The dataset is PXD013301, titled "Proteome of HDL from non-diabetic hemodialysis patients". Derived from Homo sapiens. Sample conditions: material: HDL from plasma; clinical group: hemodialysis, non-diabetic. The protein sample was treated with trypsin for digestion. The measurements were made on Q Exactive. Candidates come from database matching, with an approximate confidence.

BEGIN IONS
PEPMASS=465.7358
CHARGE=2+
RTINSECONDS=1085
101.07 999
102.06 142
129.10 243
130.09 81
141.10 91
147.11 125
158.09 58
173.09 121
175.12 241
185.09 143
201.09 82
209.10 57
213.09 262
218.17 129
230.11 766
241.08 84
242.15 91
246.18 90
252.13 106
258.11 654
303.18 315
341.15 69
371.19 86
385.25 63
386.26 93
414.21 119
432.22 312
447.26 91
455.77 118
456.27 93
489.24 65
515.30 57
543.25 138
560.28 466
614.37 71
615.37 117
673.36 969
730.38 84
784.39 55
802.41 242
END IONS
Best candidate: [Carbamidomethyl]-AELQEGAR (confidence 85%)
PTMs: carbamidomethylation on the N-terminus; Molecular formula: C37H63N13O15; Monoisotopic mass: 929.4567 Da; Precursor error: +0.4 ppm; Bonds covered: 6 of 7; Protein: Apolipoprotein A-I (APOA1, P02647); Position in protein: 148-155; Taxon: Homo sapiens; Precursor neutral mass: 929.457 Da; Residues the ladder does not order: G6-A7
Identified fragments:
- y1, 175.12
- y3, 303.18
- y4, 432.22
- y5, 560.28
- y6, 673.36
- y7, 802.41
- b2, 258.11
- b3, 371.19
- y1-NH3, 158.09
- y4-H2O, 414.21
- y5-NH3, 543.25
- y7-H2O, 784.39
- a1, 101.07
- a2, 230.11
- internal LQ, 242.15
- immonium E, 102.06